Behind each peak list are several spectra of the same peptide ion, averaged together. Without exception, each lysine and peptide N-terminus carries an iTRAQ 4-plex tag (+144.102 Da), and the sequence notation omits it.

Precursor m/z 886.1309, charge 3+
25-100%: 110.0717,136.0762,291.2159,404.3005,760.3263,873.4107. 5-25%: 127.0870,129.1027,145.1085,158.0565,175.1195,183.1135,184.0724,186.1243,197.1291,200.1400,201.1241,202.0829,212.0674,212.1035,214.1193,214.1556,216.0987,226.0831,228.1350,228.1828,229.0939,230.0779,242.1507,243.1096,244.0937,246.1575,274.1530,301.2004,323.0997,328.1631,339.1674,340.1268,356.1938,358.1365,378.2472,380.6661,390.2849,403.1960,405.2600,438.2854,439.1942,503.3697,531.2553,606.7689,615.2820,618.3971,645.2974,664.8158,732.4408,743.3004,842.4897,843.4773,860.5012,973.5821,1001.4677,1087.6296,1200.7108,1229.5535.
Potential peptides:
1. EEQNDIQNNVQINLQNDVLK | 0.99
Modifications: only the fixed ones
Chemical formula: C106[13C]6H186N32[15N]2O40
Theoretical neutral mass: 2655.3708 Da
Bond coverage: 17 of 19
Ion assignments: tag ion (145.1085), internal NV-CO (186.1243), internal VQ-CO (200.1400), internal ND-CO (202.0829), internal NV (214.1193), internal IQ-CO (214.1556), internal VQ (228.1350), internal NN (229.0939), internal ND (230.0779), internal IQ (242.1507), internal QN (243.1096), a1 (246.1575), b1 (274.1530), y1 (291.2159), internal NNV (328.1631), internal IQN (356.1938), internal QND (358.1365), b2 (403.1960), y2 (404.3005), y3 (503.3697), b3 (531.2553), y4 (618.3971), b4 (645.2974), y5 (732.4408), b5-NH3 (743.3004), b5 (760.3263), y6-H2O (842.4897), y6-NH3 (843.4773), y6 (860.5012), b6 (873.4107), y7 (973.5821), b7 (1001.4677), y8 (1087.6296), y9 (1200.7108), b9 (1229.5535)

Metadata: Derived from Plasmodium falciparum. Note that fragmentation was by HCD.